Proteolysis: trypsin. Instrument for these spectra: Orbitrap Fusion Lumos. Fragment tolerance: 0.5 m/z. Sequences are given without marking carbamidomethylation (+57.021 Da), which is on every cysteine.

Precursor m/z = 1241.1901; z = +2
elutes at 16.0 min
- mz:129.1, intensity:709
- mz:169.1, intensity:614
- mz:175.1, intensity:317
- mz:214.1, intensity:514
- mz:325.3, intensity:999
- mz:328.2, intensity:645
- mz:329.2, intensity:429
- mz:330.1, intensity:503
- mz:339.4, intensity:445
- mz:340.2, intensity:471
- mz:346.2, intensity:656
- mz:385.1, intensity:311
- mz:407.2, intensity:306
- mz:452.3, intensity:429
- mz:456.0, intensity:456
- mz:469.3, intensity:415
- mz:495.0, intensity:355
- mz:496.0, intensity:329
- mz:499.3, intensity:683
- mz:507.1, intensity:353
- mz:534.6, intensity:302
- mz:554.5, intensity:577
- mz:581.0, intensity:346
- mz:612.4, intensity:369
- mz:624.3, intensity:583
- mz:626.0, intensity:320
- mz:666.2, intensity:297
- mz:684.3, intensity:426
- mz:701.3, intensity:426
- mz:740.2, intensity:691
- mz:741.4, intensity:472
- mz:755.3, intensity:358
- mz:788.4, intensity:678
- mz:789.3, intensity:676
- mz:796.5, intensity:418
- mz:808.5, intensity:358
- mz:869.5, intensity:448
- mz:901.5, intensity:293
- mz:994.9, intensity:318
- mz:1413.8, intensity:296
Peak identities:
y3	346.2
y6	701.3
y7	788.4
y8	901.5
y13	1413.8
b6	684.3
y1-18	129.1
y3-18	328.2
b3-18	340.2
b6-18	666.2
a3	330.1
Best candidate: EMPVKVEAALALQSLISNQIQAK
Reliability: probable, 90%
Modified residues: none | Elemental formula: C109H189N29O34S | Monoisotopic mass: 2480.3672 Da | Mass error: -0.6 ppm | Share of listed intensity explained: 29% | Measured neutral mass: 2480.366 Da | Order not shown by the fragments: E1-V6, E7-L10, A11-L15, N18-I20, Q21-K23